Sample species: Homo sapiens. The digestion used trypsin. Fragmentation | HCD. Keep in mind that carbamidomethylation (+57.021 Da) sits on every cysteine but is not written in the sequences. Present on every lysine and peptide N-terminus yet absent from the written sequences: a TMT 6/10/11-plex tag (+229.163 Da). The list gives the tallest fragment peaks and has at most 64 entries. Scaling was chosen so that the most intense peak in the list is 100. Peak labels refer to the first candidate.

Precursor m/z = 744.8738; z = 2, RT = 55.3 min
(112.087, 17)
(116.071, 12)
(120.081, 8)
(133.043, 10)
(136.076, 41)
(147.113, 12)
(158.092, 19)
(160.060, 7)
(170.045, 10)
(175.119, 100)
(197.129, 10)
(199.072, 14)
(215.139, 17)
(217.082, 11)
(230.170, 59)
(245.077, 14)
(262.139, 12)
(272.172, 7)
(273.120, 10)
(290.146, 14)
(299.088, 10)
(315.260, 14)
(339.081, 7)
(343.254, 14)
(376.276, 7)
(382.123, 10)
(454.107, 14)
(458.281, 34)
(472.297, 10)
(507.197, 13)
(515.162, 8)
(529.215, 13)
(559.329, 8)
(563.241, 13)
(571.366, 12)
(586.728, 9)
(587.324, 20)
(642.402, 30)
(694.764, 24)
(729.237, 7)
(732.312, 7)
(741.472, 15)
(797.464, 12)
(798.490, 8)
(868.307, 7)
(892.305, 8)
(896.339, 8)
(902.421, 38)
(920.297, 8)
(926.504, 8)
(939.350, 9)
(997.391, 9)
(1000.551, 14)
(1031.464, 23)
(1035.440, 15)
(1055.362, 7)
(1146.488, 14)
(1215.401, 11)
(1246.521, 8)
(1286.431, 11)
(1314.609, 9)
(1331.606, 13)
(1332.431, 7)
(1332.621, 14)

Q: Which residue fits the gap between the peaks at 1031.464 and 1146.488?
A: A residue mass of 115.027, that of aspartate (D), matches the observed gap of 115.024.

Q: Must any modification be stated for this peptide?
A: Nope.

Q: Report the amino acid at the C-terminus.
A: R, arginine.

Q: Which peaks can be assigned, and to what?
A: 112.087 Imm-R-NH3, 158.092 y1-NH3, 175.119 y1, 230.170 tag ion, 273.120 y2-NH3, 290.146 y2, 315.260 a1, 343.254 b1, 458.281 b2, 559.329 a3, 563.241 y5, 587.324 b3, 797.464 b5, 902.421 y8, 926.504 b6, 1031.464 y9, 1146.488 y10

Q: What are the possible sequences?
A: {"IDEPLEGSEDR": "confident"}